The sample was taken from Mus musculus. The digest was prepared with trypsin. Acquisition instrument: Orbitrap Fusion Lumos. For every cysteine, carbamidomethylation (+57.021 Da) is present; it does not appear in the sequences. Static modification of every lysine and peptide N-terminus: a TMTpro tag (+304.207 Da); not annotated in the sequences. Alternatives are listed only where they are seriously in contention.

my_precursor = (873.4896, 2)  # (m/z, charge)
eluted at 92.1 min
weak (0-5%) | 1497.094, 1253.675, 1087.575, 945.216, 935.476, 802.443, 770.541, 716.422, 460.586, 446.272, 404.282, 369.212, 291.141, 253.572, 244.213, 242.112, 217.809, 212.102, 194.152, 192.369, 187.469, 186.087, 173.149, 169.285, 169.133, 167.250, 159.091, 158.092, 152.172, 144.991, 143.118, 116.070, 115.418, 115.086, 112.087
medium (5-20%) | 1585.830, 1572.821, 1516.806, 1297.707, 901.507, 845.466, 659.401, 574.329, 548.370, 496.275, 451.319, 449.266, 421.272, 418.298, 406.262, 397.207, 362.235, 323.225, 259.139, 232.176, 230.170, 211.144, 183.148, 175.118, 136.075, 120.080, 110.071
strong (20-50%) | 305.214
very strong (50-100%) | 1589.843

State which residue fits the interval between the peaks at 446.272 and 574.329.
The gap amounts to 128.057; the matching residue is glutamine (Q) at residue mass 128.059.

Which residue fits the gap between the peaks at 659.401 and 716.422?
Difference 57.021, in line with glycine (G) (residue mass 57.021).

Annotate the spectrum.
112.087 immonium R-NH3 | 158.092 y(1)-NH3 | 175.118 y(1) | 259.139 y(2)-NH3 | 305.214 tag ion | 362.235 b(1) | 397.207 internal-PLGE | 421.272 a(2) | 446.272 y(4) | 449.266 b(2) | 496.275 internal-PLGEV | 574.329 y(5) | 659.401 b(4) | 716.422 b(5) | 802.443 y(7) | 845.466 b(6) | 901.507 y(8) | 1087.575 y(10) | 1297.707 y(12)

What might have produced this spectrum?
GSPLGEVVEQGLTR - near certain, 99%

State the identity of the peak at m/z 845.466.
Ion: b(6). m/z: 845.466. Corresponds to the first 6 residues (GSPLGE), charge 1+.

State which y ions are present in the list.
y1, y4, y5, y7, y8, y10 and y12.

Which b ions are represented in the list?
b1, b2, b4, b5 and b6.